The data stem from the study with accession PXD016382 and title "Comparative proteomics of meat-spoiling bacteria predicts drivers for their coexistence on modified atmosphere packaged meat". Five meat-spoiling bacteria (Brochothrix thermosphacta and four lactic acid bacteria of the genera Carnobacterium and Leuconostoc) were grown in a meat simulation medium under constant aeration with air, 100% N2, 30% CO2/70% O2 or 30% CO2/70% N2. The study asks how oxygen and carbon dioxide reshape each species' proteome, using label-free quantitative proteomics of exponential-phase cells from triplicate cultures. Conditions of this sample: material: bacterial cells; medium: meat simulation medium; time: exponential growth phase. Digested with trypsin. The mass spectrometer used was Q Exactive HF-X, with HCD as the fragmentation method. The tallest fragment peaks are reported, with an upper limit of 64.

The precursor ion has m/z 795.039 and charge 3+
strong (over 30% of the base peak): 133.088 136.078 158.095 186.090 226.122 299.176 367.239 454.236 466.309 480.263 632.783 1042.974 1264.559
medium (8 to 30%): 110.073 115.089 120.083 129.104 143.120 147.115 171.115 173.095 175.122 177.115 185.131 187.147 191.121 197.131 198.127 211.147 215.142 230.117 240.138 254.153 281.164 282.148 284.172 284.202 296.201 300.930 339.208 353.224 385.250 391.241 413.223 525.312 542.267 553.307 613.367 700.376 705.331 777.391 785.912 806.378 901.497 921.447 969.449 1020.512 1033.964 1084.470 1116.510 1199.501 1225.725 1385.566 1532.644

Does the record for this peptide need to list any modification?
Nope.

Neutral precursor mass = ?
2382.095 Da, calculated as (m/z − 1.00728) × 3.

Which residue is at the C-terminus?
Lysine (K)

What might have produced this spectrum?
#1 NAIPQIDVFGEDDYTYEEHK, probability 0.99

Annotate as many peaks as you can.
* 110.073 = immonium H
* 120.083 = immonium F
* 129.104 = y1-H2O
* 136.078 = immonium Y
* 147.115 = y1
* 158.095 = a2
* 186.090 = b2
* 281.164 = b3-H2O
* 282.148 = b3-NH3
* 284.172 = y2
* 299.176 = b3
* 339.208 = int IPQ
* 413.223 = y3
* 454.236 = int PQID
* 542.267 = y4
* 553.307 = int PQIDV
* 700.376 = int PQIDVF
* 705.331 = y5
* 806.378 = y6
* 969.449 = y7
* 1033.964 = y17-H2O++
* 1042.974 = y17++
* 1084.470 = y8
* 1199.501 = y9
* 1385.566 = y11
* 1532.644 = y12

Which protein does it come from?
Aspartate-semialdehyde dehydrogenase (asd, A0A1D2LWF2, Brochothrix thermosphacta), residues 202 to 221.